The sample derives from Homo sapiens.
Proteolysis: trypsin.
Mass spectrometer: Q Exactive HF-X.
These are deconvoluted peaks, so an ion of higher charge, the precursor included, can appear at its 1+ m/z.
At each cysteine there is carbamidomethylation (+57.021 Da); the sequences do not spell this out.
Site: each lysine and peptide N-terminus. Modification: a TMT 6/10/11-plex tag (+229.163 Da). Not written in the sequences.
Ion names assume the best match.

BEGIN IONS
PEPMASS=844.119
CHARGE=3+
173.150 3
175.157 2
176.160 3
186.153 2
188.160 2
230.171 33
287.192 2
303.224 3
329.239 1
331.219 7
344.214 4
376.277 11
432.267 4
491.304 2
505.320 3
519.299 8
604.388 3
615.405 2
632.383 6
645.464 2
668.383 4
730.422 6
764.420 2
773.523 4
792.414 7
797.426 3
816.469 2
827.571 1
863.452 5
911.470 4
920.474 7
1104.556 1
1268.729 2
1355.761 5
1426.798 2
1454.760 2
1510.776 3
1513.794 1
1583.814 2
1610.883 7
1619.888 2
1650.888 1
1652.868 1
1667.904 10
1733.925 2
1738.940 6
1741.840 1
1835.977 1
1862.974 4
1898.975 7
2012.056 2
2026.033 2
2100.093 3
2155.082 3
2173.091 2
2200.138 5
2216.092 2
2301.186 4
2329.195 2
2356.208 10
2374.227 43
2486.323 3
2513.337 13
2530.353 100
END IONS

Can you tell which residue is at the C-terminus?
It is lysine (K).

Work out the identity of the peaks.
cleaved tag at 230.171; a1 at 303.224; b1 at 331.219; y1 at 376.277; b2 at 432.267; a3 at 491.304; y2 at 505.320; b3 at 519.299; a4 at 604.388; b4 at 632.383; y3 at 668.383; a5 at 764.420; b5 at 792.414; y4 at 797.426; b6 at 863.452; y5 at 911.470; b7 at 920.474; b9 at 1104.556; y6 at 1268.729; y7 at 1355.761; y8 at 1426.798; y10 at 1610.883; b12 at 1619.888; y11-NH3 at 1650.888; y11 at 1667.904; b13 at 1733.925; y12 at 1738.940; b14 at 1862.974; y13 at 1898.975; y14 at 2012.056; b15 at 2026.033; b16 at 2155.082; y16 at 2200.138; p at 2530.353

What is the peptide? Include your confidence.
TTSLCAGPSASKNEYEK
Probability: 99%